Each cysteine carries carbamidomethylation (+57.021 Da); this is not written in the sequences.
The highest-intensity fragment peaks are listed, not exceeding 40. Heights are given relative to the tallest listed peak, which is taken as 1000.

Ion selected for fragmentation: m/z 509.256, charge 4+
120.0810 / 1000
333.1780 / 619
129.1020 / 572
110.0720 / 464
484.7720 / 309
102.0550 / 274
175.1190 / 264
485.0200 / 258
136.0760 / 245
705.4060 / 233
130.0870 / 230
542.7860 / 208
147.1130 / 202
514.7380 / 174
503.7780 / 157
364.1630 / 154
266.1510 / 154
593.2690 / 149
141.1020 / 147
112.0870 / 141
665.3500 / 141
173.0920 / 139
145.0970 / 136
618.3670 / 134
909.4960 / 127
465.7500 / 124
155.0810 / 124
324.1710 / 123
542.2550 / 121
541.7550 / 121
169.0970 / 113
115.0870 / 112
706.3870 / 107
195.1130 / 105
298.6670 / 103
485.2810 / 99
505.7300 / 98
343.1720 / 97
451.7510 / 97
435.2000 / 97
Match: EGRPRS(+79.97)PPAPGFSFRPAK
How sure: 99%
Modified residues: phosphorylation on S6 | Chemical formula: C88H137N28O26P | Explained intensity: 64% | Backbone bonds with an ion: 7 of 17 | Order not fixed by the main ion series: E1-R3, P4-R5, S6-A9, G11-F12, F14-A17
What each peak is:
mz,ion
102.0550,a1+
112.0870,Imm-R-NH3
120.0810,Imm-F
129.1020,y1-H2O+
130.0870,y1-NH3+
141.1020,internal PA-CO
147.1130,y1+
155.0810,internal PG
169.0970,internal PA
195.1130,internal PP
266.1510,internal PPA
298.6670,b5++
333.1780,b6-H3PO4++
343.1720,b3+
465.7500,b9-H3PO4++
503.7780,y9++
505.7300,b9-H2O++
514.7380,b9++
542.7860,b11-H3PO4++
618.3670,y5+
665.3500,b6-H3PO4+
705.4060,y6+
909.4960,y8+

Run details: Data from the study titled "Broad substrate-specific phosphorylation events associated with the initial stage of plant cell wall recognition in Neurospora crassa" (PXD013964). The analysed material came from Neurospora crassa. Cleaved with trypsin. The data come from Q Exactive.